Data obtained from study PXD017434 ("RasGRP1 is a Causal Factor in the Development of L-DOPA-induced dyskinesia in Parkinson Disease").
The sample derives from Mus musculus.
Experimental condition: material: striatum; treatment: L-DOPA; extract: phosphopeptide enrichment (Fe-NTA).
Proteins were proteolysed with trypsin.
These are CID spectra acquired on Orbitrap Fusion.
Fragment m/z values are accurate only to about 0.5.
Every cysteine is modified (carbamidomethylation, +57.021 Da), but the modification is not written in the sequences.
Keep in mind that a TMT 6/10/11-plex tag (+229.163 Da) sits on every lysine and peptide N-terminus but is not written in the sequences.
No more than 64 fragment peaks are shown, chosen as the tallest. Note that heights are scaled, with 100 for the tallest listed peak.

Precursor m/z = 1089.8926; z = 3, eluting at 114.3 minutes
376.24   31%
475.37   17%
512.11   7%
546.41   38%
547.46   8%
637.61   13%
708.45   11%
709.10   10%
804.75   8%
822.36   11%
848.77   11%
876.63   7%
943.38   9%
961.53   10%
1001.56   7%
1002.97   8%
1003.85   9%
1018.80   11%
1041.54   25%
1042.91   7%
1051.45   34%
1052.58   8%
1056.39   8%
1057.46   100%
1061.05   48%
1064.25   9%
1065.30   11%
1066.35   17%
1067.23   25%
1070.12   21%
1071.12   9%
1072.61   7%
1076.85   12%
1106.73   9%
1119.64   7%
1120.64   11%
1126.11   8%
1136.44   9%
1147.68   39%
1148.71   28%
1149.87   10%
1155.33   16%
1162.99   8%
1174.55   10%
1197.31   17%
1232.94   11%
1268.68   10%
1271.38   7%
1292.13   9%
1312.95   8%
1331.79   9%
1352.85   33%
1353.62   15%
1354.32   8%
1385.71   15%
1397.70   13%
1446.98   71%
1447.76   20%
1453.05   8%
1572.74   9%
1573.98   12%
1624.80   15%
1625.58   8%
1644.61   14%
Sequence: APAPAAPAAAEPQAEAPAAAAS[Phospho]SEQSVAVK
Assignment confidence: low, 50%
Other possibilities: APAPAAPAAAEPQAEAPAAAASS[Phospho]EQSVAVK (very low, 20%); APAPAAPAAAEPQAEAPAAAASSEQS[Phospho]VAVK (very low, 20%)
Same sequence; the site is what is uncertain.
Neutral mass: 3266.656 Da
Peak annotations, assuming the first:
376.24   31% (y_1)
475.37   17% (y_2)
512.11   7% (n/a)
546.41   38% (y_3)
547.46   8% (y_3 M+1)
637.61   13% (n/a)
708.45   11% (b_6)
709.10   10% (n/a)
804.75   8% (n/a)
822.36   11% (b_16^2)
848.77   11% (y_15^2)
876.63   7% (b_8)
943.38   9% (n/a)
961.53   10% (n/a)
1001.56   7% (b_10-17)
1002.97   8% (n/a)
1003.85   9% (n/a)
1018.80   11% (n/a)
1041.54   25% (n/a)
1042.91   7% (n/a)
1051.45   34% (n/a)
1052.58   8% (n/a)
1056.39   8% (n/a)
1057.46   100% (precursor-98^3)
1061.05   48% (y_19^2)
1064.25   9% (n/a)
1065.30   11% (n/a)
1066.35   17% (n/a)
1067.23   25% (n/a)
1070.12   21% (n/a)
1071.12   9% (n/a)
1072.61   7% (n/a)
1076.85   12% (n/a)
1106.73   9% (n/a)
1119.64   7% (a_11)
1120.64   11% (n/a)
1126.11   8% (n/a)
1136.44   9% (n/a)
1147.68   39% (b_11)
1148.71   28% (b_11 M+1)
1149.87   10% (n/a)
1155.33   16% (n/a)
1162.99   8% (n/a)
1174.55   10% (n/a)
1197.31   17% (n/a)
1232.94   11% (n/a)
1268.68   10% (b_25^2)
1271.38   7% (n/a)
1292.13   9% (n/a)
1312.95   8% (b_27-98^2)
1331.79   9% (n/a)
1352.85   33% (b_27-18^2)
1353.62   15% (n/a)
1354.32   8% (n/a)
1385.71   15% (y_11)
1397.70   13% (n/a)
1446.98   71% (b_29^2)
1447.76   20% (n/a)
1453.05   8% (n/a)
1572.74   9% (b_15)
1573.98   12% (n/a)
1624.80   15% (y_14)
1625.58   8% (n/a)
1644.61   14% (n/a)